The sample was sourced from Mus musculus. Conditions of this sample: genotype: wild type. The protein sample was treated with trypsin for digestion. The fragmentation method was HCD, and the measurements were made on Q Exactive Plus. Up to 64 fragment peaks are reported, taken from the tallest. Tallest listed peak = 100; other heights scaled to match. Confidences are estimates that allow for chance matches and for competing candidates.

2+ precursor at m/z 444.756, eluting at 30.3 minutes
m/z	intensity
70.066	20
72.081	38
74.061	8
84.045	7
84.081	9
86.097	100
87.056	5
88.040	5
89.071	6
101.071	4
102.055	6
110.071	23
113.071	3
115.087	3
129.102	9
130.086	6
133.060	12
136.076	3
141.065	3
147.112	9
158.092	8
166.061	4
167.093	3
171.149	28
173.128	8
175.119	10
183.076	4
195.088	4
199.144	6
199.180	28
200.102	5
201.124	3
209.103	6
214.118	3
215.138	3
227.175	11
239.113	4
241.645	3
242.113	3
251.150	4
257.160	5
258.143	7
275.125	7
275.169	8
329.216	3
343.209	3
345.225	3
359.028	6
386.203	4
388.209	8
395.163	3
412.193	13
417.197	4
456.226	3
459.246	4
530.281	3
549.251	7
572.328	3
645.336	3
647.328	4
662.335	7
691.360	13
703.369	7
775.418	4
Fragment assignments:
86.097,imm(L/I)
87.056,imm(N)
110.071,imm(H)
133.060,y(1)
199.180,a(2)
209.103,int HA
227.175,b(2)
251.150,int LH
275.125,int HH
343.209,b(6)^2
388.209,y(7)^2
395.163,y(4)-NH3
412.193,y(4)
417.197,int HHAA
459.246,int LHHA
549.251,y(5)
662.335,y(6)
775.418,y(7)
Best match: ILLHHAAN, probability 98%
Monoisotopic mass: 887.4977 Da
Protein match: Succinate-semialdehyde dehydrogenase, mitochondrial (Aldh5a1, Q8BWF0)
Measured neutral mass: 887.497 Da
Termini: one end was not made by the enzyme